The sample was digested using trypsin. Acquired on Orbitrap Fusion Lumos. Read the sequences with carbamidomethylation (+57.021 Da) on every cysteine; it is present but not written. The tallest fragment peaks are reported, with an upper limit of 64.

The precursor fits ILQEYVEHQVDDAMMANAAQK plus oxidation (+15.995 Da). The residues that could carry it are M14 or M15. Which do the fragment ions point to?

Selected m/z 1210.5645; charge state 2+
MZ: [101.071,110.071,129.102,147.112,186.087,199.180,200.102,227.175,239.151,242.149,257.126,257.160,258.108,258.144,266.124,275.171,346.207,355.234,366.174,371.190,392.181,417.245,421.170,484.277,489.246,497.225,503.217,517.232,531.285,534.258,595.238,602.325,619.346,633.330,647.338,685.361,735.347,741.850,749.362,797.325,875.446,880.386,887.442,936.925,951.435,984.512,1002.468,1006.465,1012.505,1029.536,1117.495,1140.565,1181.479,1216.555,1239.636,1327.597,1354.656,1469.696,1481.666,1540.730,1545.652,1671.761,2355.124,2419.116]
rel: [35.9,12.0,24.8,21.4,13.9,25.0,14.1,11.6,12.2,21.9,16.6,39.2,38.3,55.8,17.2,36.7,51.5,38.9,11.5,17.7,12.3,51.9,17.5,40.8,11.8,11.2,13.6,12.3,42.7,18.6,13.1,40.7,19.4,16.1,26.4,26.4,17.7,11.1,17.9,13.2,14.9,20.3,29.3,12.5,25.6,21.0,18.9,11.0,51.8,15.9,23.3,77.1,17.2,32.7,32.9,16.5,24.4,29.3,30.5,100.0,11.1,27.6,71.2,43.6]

What is seen for y7 at 749.362 and b14 at 1671.761 fits M15 and does not fit M14. The location is M15: ILQEYVEHQVDDAMM(ox)ANAAQK.

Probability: 0.99
Assignments: 1540.73 b13; 1140.57 b9; 258.14 y2-NH3; 417.25 y4; 1012.51 b8; 346.21 y3; 531.29 y5; 484.28 b4; 602.33 y6; 257.16 y2-H2O; 355.23 b3; 258.11 internal-QE; 275.17 y2; 101.07 immonium Q; 1239.64 b10; 1216.56 y12-CH4SO; 1469.70 b12; 887.44 y9-CH4SO; 1671.76 b14; 647.34 b5; 685.36 y7-CH4SO; 951.44 y9; 199.18 a2; 129.10 y1-H2O; 1354.66 b11; 1117.50 y11-CH4SO; 242.15 internal-LQ; 147.11 y1; 984.51 a8; 619.35 a5; 1002.47 y10-CH4SO; 534.26 internal-LQEY; 749.36 y7; 371.19 internal-LQE; 735.35 b12 2+; 421.17 internal-QEY; 1181.48 y11; 266.12 internal-HQ; 257.13 internal-ANA; 875.45 b7; 200.10 internal-AQ; 186.09 internal-AN; 392.18 internal-EYV; 110.07 immonium H; 227.18 b2; 366.17 internal-VEH